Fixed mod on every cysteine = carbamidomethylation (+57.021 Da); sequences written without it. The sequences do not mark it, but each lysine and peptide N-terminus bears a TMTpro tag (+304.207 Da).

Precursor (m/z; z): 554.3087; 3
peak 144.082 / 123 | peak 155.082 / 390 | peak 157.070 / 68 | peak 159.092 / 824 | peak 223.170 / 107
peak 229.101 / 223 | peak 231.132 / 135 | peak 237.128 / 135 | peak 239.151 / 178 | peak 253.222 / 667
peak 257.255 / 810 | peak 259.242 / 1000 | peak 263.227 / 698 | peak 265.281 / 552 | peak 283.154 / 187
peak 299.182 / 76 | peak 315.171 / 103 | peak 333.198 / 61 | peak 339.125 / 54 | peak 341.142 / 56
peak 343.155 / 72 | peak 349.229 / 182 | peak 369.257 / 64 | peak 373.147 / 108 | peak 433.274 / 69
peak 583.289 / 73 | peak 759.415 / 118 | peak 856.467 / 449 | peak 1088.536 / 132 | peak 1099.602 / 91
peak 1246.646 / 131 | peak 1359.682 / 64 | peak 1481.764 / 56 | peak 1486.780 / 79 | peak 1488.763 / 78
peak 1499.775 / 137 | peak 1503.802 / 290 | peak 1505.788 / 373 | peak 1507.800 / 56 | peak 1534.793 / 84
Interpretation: QESRPGEWLVR - 0.99
Formula: C67[13C]7H118N20[15N]2O21; Precursor mass error: +1.5 ppm; Cleavages seen: 4 of 10; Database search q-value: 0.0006; Measured neutral mass: 1659.904 Da; Order not shown by the fragments: S3-R4, G6-R11
Ion assignments: 759.415 y6 | 856.467 y7 +P | 1099.602 y9 +SR | 433.274 b1 +Q | 159.092 imm W

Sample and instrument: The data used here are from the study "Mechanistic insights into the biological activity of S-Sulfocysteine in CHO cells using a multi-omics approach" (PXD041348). In terms of species, the sample is from Cricetulus griseus. Recorded for this sample: run type: fraction series; strain: CHO-K1 GS; material: cells; extract: tryptic peptides, high pH reversed-phase fraction; fraction: fraction 3. Digestion enzyme: trypsin. Instrument of acquisition: timsTOF Pro.